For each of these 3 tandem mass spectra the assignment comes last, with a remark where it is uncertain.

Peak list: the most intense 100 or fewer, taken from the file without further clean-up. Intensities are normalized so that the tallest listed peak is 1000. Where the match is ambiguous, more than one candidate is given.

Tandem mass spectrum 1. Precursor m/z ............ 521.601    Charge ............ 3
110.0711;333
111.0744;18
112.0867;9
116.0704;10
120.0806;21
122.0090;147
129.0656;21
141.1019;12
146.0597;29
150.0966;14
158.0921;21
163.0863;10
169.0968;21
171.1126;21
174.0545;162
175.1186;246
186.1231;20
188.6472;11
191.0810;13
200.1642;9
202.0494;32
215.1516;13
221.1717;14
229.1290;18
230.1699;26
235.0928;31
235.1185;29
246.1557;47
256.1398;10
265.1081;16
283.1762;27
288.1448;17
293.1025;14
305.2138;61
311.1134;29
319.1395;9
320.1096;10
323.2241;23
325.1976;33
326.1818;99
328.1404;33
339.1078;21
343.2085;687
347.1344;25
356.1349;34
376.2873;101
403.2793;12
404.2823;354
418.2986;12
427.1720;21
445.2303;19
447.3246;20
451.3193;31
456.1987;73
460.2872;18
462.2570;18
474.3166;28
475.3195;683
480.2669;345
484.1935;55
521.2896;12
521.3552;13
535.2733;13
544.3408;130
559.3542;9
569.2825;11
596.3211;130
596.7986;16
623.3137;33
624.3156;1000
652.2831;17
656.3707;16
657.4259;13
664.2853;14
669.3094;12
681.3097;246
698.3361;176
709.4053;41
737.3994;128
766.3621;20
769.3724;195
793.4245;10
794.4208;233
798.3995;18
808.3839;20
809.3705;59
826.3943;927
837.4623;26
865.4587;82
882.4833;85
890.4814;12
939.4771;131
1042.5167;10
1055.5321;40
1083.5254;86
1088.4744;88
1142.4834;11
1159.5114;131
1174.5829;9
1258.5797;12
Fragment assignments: 110.0711 -> imm. H | 111.0744 -> imm. H M+1 | 112.0867 -> imm. R-NH3 | 129.0656 -> internal-GA | 141.1019 -> internal-PA-CO | 158.0921 -> y1-NH3 | 169.0968 -> internal-PA | 171.1126 -> internal-IG | 175.1186 -> y1 | 229.1290 -> y2-NH3 | 235.1185 -> internal-HP | 246.1557 -> y2 | 305.2138 -> intact tag | 320.1096 -> internal-C[+45.9877]IG | 325.1976 -> y3-H2O | 326.1818 -> y3-NH3 | 328.1404 -> internal-W[+31.9898]H-CO | 343.2085 -> y3 | 347.1344 -> internal-GAW[+31.9898] | 356.1349 -> internal-W[+31.9898]H | 376.2873 -> a1 | 404.2823 -> b1 | 427.1720 -> internal-AW[+31.9898]H | 447.3246 -> a2 | 462.2570 -> y4-H2O | 475.3195 -> b2 | 480.2669 -> y4 | 484.1935 -> internal-GAW[+31.9898]H | 596.3211 -> a3 | 624.3156 -> b3 | 681.3097 -> y5-NH3 | 698.3361 -> y5 | 709.4053 -> a4 | 737.3994 -> b4 | 769.3724 -> y6 | 794.4208 -> b5 | 809.3705 -> y7-NH3 | 826.3943 -> y7 | 837.4623 -> a6 | 865.4587 -> b6 | 939.4771 -> y8 | 1055.5321 -> a7 | 1083.5254 -> b7 | 1088.4744 -> y9 | 1142.4834 -> y10-NH3 | 1159.5114 -> y10
Proposed sequence: [+304.2071]-VAC[+45.9877]IGAW[+31.9898]HPAR (0.40)

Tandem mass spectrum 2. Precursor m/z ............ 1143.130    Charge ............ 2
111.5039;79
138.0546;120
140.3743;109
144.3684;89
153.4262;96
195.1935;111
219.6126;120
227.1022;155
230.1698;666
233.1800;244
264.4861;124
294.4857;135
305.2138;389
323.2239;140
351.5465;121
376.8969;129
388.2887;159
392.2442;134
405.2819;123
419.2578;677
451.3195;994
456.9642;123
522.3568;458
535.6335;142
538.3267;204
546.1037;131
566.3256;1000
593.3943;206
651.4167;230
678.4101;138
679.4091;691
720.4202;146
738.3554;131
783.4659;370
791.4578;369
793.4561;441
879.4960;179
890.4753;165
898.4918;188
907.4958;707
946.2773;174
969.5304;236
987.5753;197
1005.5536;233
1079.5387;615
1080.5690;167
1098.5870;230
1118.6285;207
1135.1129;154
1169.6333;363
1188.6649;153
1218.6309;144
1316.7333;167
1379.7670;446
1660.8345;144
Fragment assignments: 305.2138 -> intact tag | 419.2578 -> b1 | 451.3195 -> y1 | 522.3568 -> y2 | 538.3267 -> a2 | 566.3256 -> b2 | 593.3943 -> y3 | 651.4167 -> a3 | 679.4091 -> b3 | 783.4659 -> y4 | 793.4561 -> b4 | 879.4960 -> a5 | 890.4753 -> b5-NH3 | 898.4918 -> y5 | 907.4958 -> b5 | 969.5304 -> y6 | 1080.5690 -> y7-NH3 | 1188.6649 -> b8 | 1316.7333 -> b9
Proposed sequence: [TMTpro]-NFINNPLAQADW[Trp->Kynurenin]AAK[TMTpro] (0.90)

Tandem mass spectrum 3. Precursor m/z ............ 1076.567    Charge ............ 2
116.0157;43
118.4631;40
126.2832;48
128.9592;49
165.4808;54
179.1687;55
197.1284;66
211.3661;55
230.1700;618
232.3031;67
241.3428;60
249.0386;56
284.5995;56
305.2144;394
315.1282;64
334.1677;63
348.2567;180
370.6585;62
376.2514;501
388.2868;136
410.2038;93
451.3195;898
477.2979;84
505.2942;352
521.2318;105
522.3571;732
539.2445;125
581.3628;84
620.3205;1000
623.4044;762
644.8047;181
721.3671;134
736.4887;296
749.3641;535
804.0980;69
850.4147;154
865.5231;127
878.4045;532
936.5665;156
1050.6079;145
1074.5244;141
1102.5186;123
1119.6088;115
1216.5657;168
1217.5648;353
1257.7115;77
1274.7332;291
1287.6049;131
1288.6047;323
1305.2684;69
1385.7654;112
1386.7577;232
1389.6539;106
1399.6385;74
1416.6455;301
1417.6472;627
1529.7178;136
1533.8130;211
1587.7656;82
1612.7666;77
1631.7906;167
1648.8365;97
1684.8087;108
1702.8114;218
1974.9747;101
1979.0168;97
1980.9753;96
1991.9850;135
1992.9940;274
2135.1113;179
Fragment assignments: 305.2144 -> intact tag | 315.1282 -> internal-NAE | 348.2567 -> a1 | 376.2514 -> b1 | 410.2038 -> internal-E[Dehydrated]INA | 451.3195 -> y1 | 477.2979 -> a2 | 505.2942 -> b2 | 522.3571 -> y2 | 620.3205 -> b3 | 623.4044 -> y3 | 721.3671 -> a4 | 736.4887 -> y4 | 749.3641 -> b4 | 850.4147 -> a5 | 865.5231 -> y5 | 878.4045 -> b5 | 936.5665 -> y6 | 1050.6079 -> y7 | 1074.5244 -> a7 | 1102.5186 -> b7 | 1216.5657 -> b8 | 1257.7115 -> y9-NH3 | 1274.7332 -> y9 | 1287.6049 -> b9 | 1385.7654 -> y10-H2O | 1416.6455 -> b10 | 1529.7178 -> b11 | 1612.7666 -> b12-H2O
Proposed sequence: [TMTpro]-AEDEEE[Dehydrated]INAELTAK[TMTpro] (0.90)

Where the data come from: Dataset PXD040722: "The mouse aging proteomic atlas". The sample originates from Mus musculus. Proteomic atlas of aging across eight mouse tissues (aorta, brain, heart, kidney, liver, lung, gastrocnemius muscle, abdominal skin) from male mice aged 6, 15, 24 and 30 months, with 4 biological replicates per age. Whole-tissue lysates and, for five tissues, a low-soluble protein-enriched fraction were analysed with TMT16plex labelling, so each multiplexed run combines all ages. The proteins underwent trypsin digestion. Acquisition instrument: Orbitrap Fusion Lumos.